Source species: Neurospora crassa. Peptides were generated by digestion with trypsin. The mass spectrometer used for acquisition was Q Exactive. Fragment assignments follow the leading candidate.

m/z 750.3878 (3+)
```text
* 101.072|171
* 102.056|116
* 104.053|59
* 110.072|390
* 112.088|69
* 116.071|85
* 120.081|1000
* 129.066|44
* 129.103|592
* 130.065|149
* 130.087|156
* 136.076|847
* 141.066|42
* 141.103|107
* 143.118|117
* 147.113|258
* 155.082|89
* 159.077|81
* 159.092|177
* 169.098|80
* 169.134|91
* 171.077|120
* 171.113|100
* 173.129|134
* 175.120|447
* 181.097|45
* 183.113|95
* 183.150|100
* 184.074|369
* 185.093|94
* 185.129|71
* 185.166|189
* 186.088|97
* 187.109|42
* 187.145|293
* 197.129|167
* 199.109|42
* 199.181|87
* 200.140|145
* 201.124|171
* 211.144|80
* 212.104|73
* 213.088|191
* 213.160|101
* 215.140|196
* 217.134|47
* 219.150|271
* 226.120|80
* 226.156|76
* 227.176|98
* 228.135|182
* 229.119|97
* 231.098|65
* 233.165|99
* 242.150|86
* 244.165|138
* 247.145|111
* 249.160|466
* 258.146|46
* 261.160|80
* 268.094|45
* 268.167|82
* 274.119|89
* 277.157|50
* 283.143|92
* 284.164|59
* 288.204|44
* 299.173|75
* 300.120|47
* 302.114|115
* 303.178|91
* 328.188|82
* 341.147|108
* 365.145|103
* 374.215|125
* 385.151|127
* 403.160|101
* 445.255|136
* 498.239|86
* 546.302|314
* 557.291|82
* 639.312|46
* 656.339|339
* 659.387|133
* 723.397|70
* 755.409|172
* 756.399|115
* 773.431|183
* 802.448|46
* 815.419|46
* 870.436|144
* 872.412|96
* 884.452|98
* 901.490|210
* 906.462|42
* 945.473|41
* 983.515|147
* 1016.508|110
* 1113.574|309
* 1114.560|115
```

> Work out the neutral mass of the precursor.
Subtract 1.00728 from the m/z and multiply the result by 3: 2248.142 Da.

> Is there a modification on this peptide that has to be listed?
Nope.

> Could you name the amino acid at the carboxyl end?
The residue is arginine (R).

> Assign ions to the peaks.
y1	175.120
y2	303.178
y3	374.215
y4	445.255
y5	546.302
y6	659.387
y7	773.431
y8	901.490
y9	1016.508
y10	1113.574
y10++	557.291
b2	247.145
y7-NH3	756.399
a2	219.150
int LAN	299.173
int PDQ	341.147
int SNY	365.145
immonium Q	101.072
immonium R-NH3	112.088
immonium F	120.081
immonium Y	136.076

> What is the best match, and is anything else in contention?
1. VFSNYLANLNPDQNLTAAQR (strong)